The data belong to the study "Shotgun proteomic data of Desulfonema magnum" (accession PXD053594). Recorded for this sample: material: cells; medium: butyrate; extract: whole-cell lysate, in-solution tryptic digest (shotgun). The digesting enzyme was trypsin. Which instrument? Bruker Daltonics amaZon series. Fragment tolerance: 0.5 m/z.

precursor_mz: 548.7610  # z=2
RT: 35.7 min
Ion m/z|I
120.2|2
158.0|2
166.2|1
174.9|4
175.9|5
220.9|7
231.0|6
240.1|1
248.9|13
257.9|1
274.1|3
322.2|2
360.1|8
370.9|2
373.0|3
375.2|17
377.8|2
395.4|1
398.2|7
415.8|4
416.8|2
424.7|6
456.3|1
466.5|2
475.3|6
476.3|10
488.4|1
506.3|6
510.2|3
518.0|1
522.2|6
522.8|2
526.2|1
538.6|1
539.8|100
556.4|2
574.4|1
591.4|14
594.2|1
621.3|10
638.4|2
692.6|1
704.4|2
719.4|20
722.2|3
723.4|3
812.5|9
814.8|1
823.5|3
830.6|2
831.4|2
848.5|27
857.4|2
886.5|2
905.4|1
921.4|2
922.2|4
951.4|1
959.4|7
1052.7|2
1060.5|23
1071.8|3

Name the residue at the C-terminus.
That is arginine (R).

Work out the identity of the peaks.
274.1,y2
375.2,y3
476.3,y4
591.4,y5
719.4,y6
848.5,y7
424.7,y7 2+
475.3,y8 2+
506.3,b4
621.3,b5
722.2,b6
823.5,b7
158.0,y1-NH3
231.0,b2-H2O
360.1,b3-H2O
704.4,b6-H2O
539.8,parent-H2O 2+

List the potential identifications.
* FTEQDTTVR, near certain, 99%

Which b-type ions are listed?
b4, b5, b6 and b7.

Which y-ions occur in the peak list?
y2, y3, y4, y5, y6, y7 and y8.